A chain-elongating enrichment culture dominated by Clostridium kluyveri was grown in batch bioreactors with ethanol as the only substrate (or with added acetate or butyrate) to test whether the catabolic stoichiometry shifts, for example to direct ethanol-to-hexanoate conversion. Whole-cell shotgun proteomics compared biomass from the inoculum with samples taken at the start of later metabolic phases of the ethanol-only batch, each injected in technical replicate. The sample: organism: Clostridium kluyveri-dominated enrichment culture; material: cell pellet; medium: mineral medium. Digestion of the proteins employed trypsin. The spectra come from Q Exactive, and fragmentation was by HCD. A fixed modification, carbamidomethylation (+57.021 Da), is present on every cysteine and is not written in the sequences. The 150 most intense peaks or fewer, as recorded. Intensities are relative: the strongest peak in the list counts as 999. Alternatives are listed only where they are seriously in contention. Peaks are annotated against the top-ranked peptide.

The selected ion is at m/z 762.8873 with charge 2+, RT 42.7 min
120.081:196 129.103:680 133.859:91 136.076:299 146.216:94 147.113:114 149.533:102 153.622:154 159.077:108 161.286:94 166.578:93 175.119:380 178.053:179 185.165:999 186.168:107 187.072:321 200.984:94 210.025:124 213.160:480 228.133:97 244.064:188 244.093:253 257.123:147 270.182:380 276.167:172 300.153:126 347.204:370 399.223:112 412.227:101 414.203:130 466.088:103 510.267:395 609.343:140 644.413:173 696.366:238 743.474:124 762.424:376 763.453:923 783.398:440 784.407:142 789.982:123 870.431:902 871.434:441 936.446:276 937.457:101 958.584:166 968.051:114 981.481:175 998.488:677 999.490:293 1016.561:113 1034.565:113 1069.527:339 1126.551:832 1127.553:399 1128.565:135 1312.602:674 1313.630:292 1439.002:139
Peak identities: [(185.165, "a2"), (870.431, "y8"), (1126.551, "y11"), (998.488, "y9"), (1312.602, "y13"), (213.160, "b2"), (871.434, "y8 M+1"), (783.398, "y7"), (1127.553, "y11 M+1"), (510.267, "y4"), (270.182, "b3"), (175.119, "y1"), (347.204, "y3"), (1069.527, "y10"), (187.072, "GE internal"), (136.076, "imm(Y)"), (999.490, "y9 M+1"), (244.093, "GEG internal"), (696.366, "y6"), (276.167, "y2"), (257.123, "GAQ internal"), (784.407, "y7 M+1"), (1128.565, "y11 M+2"), (300.153, "LGE internal"), (399.223, "b4"), (159.077, "GE-CO internal"), (186.168, "a2 M+1")]
Peptide: VLGEGAQSSSVYATR - 99%
Error: +1.4 ppm; Explained intensity: 63%; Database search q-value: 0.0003